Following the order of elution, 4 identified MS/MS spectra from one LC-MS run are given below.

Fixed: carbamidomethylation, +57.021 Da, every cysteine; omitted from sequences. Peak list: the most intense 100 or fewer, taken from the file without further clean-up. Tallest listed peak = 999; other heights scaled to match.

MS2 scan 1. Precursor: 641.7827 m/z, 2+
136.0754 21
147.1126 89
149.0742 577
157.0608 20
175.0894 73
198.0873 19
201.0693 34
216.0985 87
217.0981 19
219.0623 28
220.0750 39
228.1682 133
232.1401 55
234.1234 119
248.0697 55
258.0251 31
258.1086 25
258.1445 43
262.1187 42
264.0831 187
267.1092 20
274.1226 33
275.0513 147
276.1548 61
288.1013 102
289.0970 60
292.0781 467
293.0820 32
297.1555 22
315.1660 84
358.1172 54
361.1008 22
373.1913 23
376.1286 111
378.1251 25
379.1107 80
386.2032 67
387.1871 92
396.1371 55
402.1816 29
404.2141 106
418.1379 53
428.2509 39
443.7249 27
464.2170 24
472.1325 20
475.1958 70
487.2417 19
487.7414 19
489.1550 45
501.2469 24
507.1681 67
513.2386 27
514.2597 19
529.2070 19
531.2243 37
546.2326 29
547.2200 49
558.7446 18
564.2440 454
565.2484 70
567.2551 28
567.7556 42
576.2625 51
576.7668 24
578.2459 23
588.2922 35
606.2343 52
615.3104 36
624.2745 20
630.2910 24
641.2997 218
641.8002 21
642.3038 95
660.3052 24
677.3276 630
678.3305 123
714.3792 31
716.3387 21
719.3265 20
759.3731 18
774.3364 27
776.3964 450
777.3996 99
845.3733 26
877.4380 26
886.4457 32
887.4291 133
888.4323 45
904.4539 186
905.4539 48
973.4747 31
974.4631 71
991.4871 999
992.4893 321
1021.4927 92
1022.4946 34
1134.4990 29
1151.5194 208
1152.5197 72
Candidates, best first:
#1 MCSQVLCQEK: 99%
Taxon: Equus caballus
Peak identities:
147.1126 → y1
198.0873 → internal SQ-H2O
216.0985 → internal SQ
220.0750 → internal CS-CO
248.0697 → internal CS
258.1086 → internal QE
258.1445 → y2-H2O
264.0831 → a2
274.1226 → internal LC
276.1548 → y2
289.0970 → internal CQ
292.0781 → b2
293.0820 → b2 isotope
297.1555 → internal SQV-H2O
315.1660 → internal SQV
358.1172 → internal CSQ-H2O
361.1008 → b3-H2O
373.1913 → internal VLC
376.1286 → internal CSQ
379.1107 → b3
386.2032 → y3-H2O
387.1871 → y3-NH3
402.1816 → internal LCQ
404.2141 → y3
418.1379 → internal CQE
428.2509 → internal SQVL
443.7249 → y7-H2O^2+
475.1958 → internal CSQV
487.2417 → y8-H2O^2+
487.7414 → y8-H2O^2+ isotope
489.1550 → b4-H2O
501.2469 → internal QVLC
507.1681 → b4
531.2243 → internal LCQE
546.2326 → y4-H2O
547.2200 → y4-NH3
564.2440 → y4
565.2484 → y4 isotope
567.2551 → y9-H2O^2+
576.2625 → y9^2+
576.7668 → y9^2+ isotope
578.2459 → a5
606.2343 → b5
660.3052 → y5-NH3
677.3276 → y5
678.3305 → y5 isotope
719.3265 → b6
759.3731 → y6-NH3
776.3964 → y6
777.3996 → y6 isotope
886.4457 → y7-H2O
887.4291 → y7-NH3
888.4323 → y7-NH3 isotope
904.4539 → y7
905.4539 → y7 isotope
973.4747 → y8-H2O
974.4631 → y8-NH3
991.4871 → y8
992.4893 → y8 isotope
1134.4990 → y9-NH3
1151.5194 → y9
1152.5197 → y9 isotope
Further peaks fit a co-eluting peptide: NFGSYVTHETK, charge 2, m/z 641.81; its peaks: b2 262.1187, y4 514.2597, y5 615.3104, y6 714.3792, y7 877.4380, y9 1021.4927

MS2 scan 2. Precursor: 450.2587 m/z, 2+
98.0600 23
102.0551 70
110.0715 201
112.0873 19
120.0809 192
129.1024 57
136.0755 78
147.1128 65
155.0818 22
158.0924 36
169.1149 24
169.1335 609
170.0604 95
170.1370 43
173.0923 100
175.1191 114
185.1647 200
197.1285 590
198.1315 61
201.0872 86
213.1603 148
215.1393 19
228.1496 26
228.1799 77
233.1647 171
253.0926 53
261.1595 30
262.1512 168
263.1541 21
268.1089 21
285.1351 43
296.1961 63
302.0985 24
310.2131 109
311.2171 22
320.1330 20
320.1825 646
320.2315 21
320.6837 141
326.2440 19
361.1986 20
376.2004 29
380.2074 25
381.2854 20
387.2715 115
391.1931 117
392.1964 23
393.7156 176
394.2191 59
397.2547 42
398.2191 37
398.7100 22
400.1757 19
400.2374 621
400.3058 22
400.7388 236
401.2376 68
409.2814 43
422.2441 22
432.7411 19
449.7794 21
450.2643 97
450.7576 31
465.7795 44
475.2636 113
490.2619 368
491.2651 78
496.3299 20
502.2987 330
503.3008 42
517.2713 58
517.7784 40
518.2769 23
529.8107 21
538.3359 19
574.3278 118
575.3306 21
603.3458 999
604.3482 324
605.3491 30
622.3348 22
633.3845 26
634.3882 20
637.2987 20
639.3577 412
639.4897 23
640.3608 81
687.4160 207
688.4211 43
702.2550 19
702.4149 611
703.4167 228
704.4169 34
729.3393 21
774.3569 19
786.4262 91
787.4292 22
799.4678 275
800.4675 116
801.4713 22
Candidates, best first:
#1 LFHDLVR: 99%
Taxon: Equus caballus
Peak identities:
110.0715 → immonium H
112.0873 → immonium R-NH3
120.0809 → immonium F
158.0924 → y1-NH3
175.1191 → y1
233.1647 → a2
261.1595 → b2
320.1825 → y5^2+
320.6837 → y5^2+ isotope
380.2074 → b3-H2O
387.2715 → y3
393.7156 → y6^2+
394.2191 → y6^2+ isotope
398.2191 → b3
502.2987 → y4
503.3008 → y4 isotope
622.3348 → y5-NH3
639.3577 → y5
640.3608 → y5 isotope
786.4262 → y6
787.4292 → y6 isotope
Further peaks fit a co-eluting peptide: VPVLVESR, charge 2, m/z 449.77; its peaks: b2 197.1285, y2 262.1512, b3 296.1961, y3 391.1931, b4 409.2814, y4 490.2619, y5 603.3458, y6 702.4149, y7 799.4678

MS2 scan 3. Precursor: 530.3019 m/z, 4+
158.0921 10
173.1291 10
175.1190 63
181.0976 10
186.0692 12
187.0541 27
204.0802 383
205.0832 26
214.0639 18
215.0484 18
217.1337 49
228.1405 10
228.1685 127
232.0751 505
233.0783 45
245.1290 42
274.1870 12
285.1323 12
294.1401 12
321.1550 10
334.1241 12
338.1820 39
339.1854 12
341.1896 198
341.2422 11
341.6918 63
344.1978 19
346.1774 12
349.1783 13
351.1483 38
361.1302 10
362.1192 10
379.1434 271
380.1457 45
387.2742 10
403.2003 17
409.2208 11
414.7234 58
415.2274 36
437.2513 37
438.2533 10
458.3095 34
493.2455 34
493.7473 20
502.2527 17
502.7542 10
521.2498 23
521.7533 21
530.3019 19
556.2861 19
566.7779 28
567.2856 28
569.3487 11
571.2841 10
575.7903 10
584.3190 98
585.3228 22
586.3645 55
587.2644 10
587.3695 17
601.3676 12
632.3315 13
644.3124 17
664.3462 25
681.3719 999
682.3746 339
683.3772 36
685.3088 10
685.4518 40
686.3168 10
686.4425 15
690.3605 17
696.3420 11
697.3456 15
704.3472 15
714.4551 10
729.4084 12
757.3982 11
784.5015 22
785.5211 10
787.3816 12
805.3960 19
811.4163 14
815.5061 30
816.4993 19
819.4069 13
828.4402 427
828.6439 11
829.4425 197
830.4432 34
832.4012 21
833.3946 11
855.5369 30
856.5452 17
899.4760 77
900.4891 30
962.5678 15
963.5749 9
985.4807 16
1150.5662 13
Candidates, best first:
#1 HHQTTVTPTFIAVVQAIVR: 90%
Peak identities:
158.0921 → y1-NH3
175.1190 → y1
274.1870 → y2
294.1401 → b5-H2O^2+
387.2742 → y3
403.2003 → b7^2+
458.3095 → y4
493.2455 → b9-H2O^2+
493.7473 → b9-H2O^2+ isotope
502.2527 → b9^2+
502.7542 → b9^2+ isotope
530.3019 → parent^4+
566.7779 → b10-H2O^2+
569.3487 → y5-NH3
575.7903 → b10^2+
586.3645 → y5
587.2644 → b5-H2O
587.3695 → y5 isotope
632.3315 → b11^2+
704.3472 → b6
784.5015 → y7
787.3816 → b7-H2O
805.3960 → b7
855.5369 → y8
856.5452 → y8 isotope
985.4807 → b9-H2O
1150.5662 → b10
Further peaks fit a co-eluting peptide: CAFPFVYR, charge 2, m/z 530.26; its peaks: b2 232.0751, y2 338.1820, b3 379.1434, y3 437.2513, y4 584.3190, y5 681.3719, y6 828.4402, y7 899.4760

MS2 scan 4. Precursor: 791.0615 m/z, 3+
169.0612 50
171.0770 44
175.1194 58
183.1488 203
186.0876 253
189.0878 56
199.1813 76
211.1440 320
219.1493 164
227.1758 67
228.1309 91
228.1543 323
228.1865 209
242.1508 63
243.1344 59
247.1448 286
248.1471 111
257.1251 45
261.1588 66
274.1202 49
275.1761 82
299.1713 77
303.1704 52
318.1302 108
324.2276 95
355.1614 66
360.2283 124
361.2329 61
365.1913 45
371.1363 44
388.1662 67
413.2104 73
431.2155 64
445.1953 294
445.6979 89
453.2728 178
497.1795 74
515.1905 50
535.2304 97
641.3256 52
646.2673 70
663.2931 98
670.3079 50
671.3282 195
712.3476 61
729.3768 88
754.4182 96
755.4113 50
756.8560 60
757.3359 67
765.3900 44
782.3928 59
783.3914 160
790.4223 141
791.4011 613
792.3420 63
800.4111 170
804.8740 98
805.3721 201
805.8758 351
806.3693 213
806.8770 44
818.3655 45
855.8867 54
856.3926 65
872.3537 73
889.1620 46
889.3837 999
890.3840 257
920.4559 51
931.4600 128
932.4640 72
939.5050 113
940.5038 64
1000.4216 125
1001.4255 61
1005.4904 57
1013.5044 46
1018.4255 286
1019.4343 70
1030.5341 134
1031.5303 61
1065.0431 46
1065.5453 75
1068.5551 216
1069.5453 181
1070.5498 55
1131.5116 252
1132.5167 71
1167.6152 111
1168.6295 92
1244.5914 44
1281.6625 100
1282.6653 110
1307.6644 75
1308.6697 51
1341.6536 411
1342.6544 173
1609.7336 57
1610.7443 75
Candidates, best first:
#1 TSELLNAAMVPLIEPEQCNNK: 99%
Taxon: Equus caballus
Peak identities:
171.0770 → b2-H2O
183.1488 → internal PL-CO
186.0876 → internal NA
189.0878 → b2
199.1813 → internal LL-CO
211.1440 → internal PL
227.1758 → internal LL
243.1344 → internal EL
257.1251 → internal NAA
261.1588 → y2
274.1202 → internal AAM
299.1713 → internal LNA
318.1302 → b3
324.2276 → internal PLI
355.1614 → internal PEQ
388.1662 → internal NAAM
413.2104 → b4-H2O
431.2155 → b4
445.1953 → y7^2+
445.6979 → y7^2+ isotope
453.2728 → internal PLIE
515.1905 → internal PEQC
535.2304 → y4
641.3256 → b6-NH3
646.2673 → y5-NH3
663.2931 → y5
671.3282 → y11^2+
712.3476 → b7-NH3
729.3768 → b7
782.3928 → b8-H2O
783.3914 → b8-NH3
800.4111 → b8
872.3537 → y7-NH3
889.3837 → y7
890.3840 → y7 isotope
931.4600 → b9
932.4640 → b9 isotope
1000.4216 → y8-H2O
1001.4255 → y8-H2O isotope
1013.5044 → b10-NH3
1018.4255 → y8
1019.4343 → y8 isotope
1030.5341 → b10
1031.5303 → b10 isotope
1131.5116 → y9
1132.5167 → y9 isotope
1244.5914 → y10
1341.6536 → y11
1342.6544 → y11 isotope

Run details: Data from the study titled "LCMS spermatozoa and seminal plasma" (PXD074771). The sample material stems from Equus caballus. The sample: material: seminal plasma. Protease used: trypsin. How were the spectra acquired? On Q Exactive HF, using HCD.